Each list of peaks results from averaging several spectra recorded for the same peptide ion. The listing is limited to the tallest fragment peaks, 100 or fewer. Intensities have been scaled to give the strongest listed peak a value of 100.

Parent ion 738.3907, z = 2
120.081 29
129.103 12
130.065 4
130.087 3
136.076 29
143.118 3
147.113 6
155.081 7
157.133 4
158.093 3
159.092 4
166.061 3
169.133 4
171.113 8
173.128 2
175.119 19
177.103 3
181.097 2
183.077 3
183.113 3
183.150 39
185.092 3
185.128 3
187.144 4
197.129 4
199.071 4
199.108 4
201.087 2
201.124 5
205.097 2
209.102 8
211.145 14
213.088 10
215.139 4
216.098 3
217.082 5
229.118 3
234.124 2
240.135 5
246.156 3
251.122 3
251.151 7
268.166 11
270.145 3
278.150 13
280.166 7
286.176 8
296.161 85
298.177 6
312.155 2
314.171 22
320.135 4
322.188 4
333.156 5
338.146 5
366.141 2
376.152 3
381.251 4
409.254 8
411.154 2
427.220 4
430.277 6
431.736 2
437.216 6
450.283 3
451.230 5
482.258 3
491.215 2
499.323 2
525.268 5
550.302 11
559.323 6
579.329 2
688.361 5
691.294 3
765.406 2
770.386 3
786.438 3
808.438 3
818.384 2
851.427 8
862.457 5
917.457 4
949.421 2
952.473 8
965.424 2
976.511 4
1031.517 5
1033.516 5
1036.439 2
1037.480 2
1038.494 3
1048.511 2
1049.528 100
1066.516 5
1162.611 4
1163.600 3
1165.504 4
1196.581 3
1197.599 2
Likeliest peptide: [Formyl]-LATLPTYEEAIAR
Estimated probability: 55%
Other candidates: LAT[Formyl]LPTYEEAIAR (40%)
Localization is not certain.
Source protein: Large ribosomal subunit protein uL10 (rplJ, P0A7J3)
Location: 126-138
Labelled peaks (first sequence): imm Y at 136.076; y_1-NH3 at 158.093; int. PT-CO at 171.113; y_1 at 175.119; int. PT-H2O at 181.097; int. EA-H2O at 183.077; int. LP-CO at 183.150; a_2 at 185.128; int. TL-CO at 187.144; int. TL-H2O at 197.129; int. PT at 199.108; int. EA at 201.087; int. LP at 211.145; int. TL at 215.139; y_2 at 246.156; a_3 at 286.176; b_3-H2O at 296.161; b_3 at 314.171; y_4 at 430.277; int. PTYE at 491.215; y_9²⁺ at 525.268; y_5 at 559.323; y_6 at 688.361; int. PTYEEA at 691.294; y_7 at 851.427; b_8 at 917.457; y_8 at 952.473; y_9-H2O at 1031.517; y_9 at 1049.528; y_10 at 1162.611; y_10+i at 1163.600

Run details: The analysed material came from Escherichia coli. Fragmentation by HCD.